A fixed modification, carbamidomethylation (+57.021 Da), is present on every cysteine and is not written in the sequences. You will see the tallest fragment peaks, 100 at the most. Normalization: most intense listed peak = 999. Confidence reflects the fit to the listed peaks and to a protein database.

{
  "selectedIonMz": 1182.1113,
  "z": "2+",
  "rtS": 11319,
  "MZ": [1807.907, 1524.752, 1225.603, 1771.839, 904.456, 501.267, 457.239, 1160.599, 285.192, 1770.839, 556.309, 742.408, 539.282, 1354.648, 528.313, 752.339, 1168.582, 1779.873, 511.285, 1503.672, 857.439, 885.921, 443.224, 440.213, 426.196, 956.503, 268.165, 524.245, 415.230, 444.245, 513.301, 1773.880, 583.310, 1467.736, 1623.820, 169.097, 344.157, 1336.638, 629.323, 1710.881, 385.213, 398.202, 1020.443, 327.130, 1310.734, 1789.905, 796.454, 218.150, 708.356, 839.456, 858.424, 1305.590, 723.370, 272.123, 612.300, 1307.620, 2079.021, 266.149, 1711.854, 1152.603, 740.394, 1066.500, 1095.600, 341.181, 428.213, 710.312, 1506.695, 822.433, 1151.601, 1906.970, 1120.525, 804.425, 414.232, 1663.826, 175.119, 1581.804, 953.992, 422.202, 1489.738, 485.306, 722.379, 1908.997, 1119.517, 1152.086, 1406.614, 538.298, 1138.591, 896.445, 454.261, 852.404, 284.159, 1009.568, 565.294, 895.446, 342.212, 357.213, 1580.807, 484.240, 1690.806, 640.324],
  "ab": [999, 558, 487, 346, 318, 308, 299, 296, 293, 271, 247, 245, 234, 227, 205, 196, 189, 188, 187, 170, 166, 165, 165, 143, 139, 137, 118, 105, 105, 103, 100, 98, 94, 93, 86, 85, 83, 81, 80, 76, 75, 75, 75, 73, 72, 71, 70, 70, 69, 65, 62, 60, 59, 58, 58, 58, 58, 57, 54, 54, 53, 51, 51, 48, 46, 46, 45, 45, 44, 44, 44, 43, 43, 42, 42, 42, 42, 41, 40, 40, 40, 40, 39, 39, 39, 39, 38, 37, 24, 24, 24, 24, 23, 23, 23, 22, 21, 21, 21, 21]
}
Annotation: y2 +AK at 218.15; y4 +PE at 444.25; y5 +G at 501.27; y6 +Q at 629.32; y7 +L at 742.41; y8 +D at 857.44; y9 +V at 956.50; y11 +PD at 1168.58; y12 +G at 1225.60; y13 +E at 1354.65; y14 +L at 1467.74; y15 +G at 1524.75; y16 +V at 1623.82; y18 +PS at 1807.91; y18²⁺ at 904.46; y19 +V at 1906.97; y19²⁺ at 953.99; y21 +GD at 2079.02; b2 +(+43.01)-IK at 285.19; b3 +G at 342.21; b4 +D at 457.24; b5 +V at 556.31; b7 +PS at 740.39; b8 +V at 839.46; b10 +GL at 1009.57; y5-NH3 at 484.24; y6-NH3 at 612.30; y13-H2O at 1336.64; y18-H2O at 1789.91; y18-H2O²⁺ at 895.45; b2-NH3 at 268.17; b4-NH3 at 440.21; b5-H2O at 538.30; b5-NH3 at 539.28; b7-H2O at 722.38; b7-NH3 at 723.37; b8-NH3 at 822.43; a5 at 528.31; int VPS-H2O at 266.15; int GDV at 272.12; int VPS at 284.16; int PSVG at 341.18; int SVGL at 357.21; int PSVGLE at 583.31
Likeliest peptide: (+43.01)-IKGDVPSVGLEGPDVDLQGPEAK
Conf.: 95%
Other candidates: IK(+43.01)GDVPSVGLEGPDVDLQGPEAK [5%]
The doubt is over which residue is modified.
Molecular formula: C102H167N27O37
Calculated monoisotopic mass: 2362.2016 Da
Error: +2.7 ppm
Explained intensity: 59%
Protein's organism: Homo sapiens
Neutral mass: 2362.208 Da
Residues whose order the peaks leave open: I1-K2, P6-S7, P13-D14, P20-E21, A22-K23

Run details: Species: Homo sapiens. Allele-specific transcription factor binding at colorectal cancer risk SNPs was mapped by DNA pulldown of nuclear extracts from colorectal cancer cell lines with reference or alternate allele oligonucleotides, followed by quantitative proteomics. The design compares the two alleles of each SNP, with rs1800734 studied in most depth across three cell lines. Experimental condition: strain: LoVo. The digest was prepared with trypsin. The fragmentation method was HCD.